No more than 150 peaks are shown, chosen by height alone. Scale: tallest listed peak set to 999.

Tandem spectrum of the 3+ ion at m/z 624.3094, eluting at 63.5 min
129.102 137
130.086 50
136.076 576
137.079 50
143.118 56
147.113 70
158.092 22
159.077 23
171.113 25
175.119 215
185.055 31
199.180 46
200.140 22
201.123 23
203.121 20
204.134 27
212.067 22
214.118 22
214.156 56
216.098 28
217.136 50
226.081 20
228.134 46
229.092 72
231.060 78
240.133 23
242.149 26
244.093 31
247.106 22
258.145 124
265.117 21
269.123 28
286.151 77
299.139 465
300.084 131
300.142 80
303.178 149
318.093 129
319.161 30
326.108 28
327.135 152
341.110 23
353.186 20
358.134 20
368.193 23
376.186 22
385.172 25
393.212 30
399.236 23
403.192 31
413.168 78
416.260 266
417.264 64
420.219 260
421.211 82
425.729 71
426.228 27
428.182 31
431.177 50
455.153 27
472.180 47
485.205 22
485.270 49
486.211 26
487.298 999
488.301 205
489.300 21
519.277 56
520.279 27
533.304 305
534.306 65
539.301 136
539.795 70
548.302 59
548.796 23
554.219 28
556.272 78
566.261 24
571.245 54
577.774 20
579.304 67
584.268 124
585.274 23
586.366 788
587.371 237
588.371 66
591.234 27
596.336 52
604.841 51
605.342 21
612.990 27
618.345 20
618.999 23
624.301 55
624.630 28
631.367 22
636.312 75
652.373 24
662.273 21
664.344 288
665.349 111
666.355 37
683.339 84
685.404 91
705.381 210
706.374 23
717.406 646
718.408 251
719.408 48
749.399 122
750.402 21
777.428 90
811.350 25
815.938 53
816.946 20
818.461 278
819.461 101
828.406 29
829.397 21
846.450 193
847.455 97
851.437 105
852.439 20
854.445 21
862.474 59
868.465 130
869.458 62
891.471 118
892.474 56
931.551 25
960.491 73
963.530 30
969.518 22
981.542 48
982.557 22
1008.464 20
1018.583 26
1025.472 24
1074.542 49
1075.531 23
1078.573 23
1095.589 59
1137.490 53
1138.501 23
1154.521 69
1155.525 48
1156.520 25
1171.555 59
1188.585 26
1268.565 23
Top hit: YYTGVVNNNEMVALQR
Chance of being right: 0.99
Mods: none | Molecular formula: C81H127N23O26S | Mass error: +1.1 ppm | Matched intensity: 57% | Backbone bonds with an ion: 14 of 15 | Neutral mass: 1869.906 Da | Order not shown by the fragments: none
Peak identities: y1 at 175.119, y2 at 303.178, y3 at 416.260, y4 at 487.298, y5 at 586.366, y6 at 717.406, y7 at 846.450, y8 at 960.491, y9 at 1074.542, y10 at 1188.585, b2 at 327.135, b3 at 428.182, b4 at 485.205, b5 at 584.268, b6 at 683.339, b9 at 1025.472, b10 at 1154.521, y1-NH3 at 158.092, y2-NH3 at 286.151, y3-NH3 at 399.236, y10-NH3 at 1171.555, b5-H2O at 566.261, b10-NH3 at 1137.490, a2 at 299.139, a5 at 556.272, internal VA-CO at 143.118, internal TG at 159.077, internal VA at 171.113, internal VN at 214.118, internal LQ-CO at 214.156, internal NE-CO at 216.098, internal NE-H2O at 226.081, internal NN at 229.092, internal TGV-H2O at 240.133, internal LQ at 242.149, internal NE at 244.093, internal YT-H2O at 247.106, internal TGV at 258.145, internal YT at 265.117, internal NNE at 358.134, internal YTGV at 421.211, internal NNNE at 472.180, imm Y at 136.076, imm Y M+1 at 137.079, a2 M+1 at 300.142, y3 M+1 at 417.264, y4 M+1 at 488.301, y4 M+2 at 489.300, b5 M+1 at 585.274, y5 M+1 at 587.371, y5 M+2 at 588.371, y6 M+1 at 718.408, y6 M+2 at 719.408, y7 M+1 at 847.455, b10-NH3 M+1 at 1138.501, b10 M+1 at 1155.525, b10 M+2 at 1156.520

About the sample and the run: The analysed material came from Homo sapiens. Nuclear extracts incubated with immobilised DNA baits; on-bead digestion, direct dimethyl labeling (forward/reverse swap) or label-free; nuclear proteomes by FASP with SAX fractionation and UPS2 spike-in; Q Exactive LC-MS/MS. Sample details: method: label-free. Digestion of the proteins employed trypsin. Acquired with HCD fragmentation.